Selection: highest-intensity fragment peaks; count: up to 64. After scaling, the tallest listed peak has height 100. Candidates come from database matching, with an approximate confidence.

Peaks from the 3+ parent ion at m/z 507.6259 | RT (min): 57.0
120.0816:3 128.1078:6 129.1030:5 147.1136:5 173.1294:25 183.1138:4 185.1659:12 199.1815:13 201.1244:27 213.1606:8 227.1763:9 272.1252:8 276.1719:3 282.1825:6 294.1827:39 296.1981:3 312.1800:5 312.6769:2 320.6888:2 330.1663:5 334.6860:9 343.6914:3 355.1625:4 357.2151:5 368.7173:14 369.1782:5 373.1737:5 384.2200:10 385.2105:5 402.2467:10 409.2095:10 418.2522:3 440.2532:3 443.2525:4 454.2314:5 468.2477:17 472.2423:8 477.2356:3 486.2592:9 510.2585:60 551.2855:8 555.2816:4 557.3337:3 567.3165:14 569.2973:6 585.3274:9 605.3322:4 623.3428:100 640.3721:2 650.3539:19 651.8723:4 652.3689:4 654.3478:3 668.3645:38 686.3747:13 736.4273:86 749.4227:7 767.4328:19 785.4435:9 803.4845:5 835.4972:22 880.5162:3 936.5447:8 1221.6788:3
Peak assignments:
m/z 147.1136: y1 +K
m/z 294.1827: y2 +F
m/z 409.2095: y3 +D
m/z 510.2585: y4 +T
m/z 623.3428: y5 +I
m/z 736.4273: y6 +I
m/z 368.7173: y6^2
m/z 835.4972: y7 +V
m/z 418.2522: y7^2
m/z 936.5447: y8 +T
m/z 1221.6788: y11 +GDL
m/z 201.1244: b2 +VT
m/z 357.2151: b4 +VG
m/z 472.2423: b5 +D
m/z 585.3274: b6 +L
m/z 686.3747: b7 +T
m/z 785.4435: b8 +V
m/z 129.1030: y1-18
m/z 276.1719: y2-18
m/z 605.3322: y5-18
m/z 651.8723: y12-18^2
m/z 652.3689: y12-17^2
m/z 183.1138: b2-18
m/z 282.1825: b3-18
m/z 454.2314: b5-18
m/z 567.3165: b6-18
m/z 668.3645: b7-18
m/z 767.4328: b8-18
m/z 880.5162: b9-18
m/z 173.1294: a2
m/z 557.3337: a6
m/z 185.1659: internal VI-28
m/z 199.1815: internal II-28
m/z 213.1606: internal VI
m/z 227.1763: internal II
m/z 272.1252: internal VGD
m/z 330.1663: internal DLT
m/z 373.1737: internal TVGD
m/z 385.2105: internal VGDL
m/z 443.2525: internal IITD
m/z 477.2356: internal ITDF
m/z 120.0816: imm F
First choice: VTVGDLTVIITDFK
Match probability: 0.99
Modified residues: none | Formula: C70H117N15O22 | Monoisotopic mass: 1519.8498 Da | From protein: YY1-associated factor 2 (YAF2, Q8IY57) | Protein positions: 118-131 | Taxon: Homo sapiens | Measured neutral mass: 1519.856 Da

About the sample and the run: Biological source: Homo sapiens. Precursors were fragmented using HCD.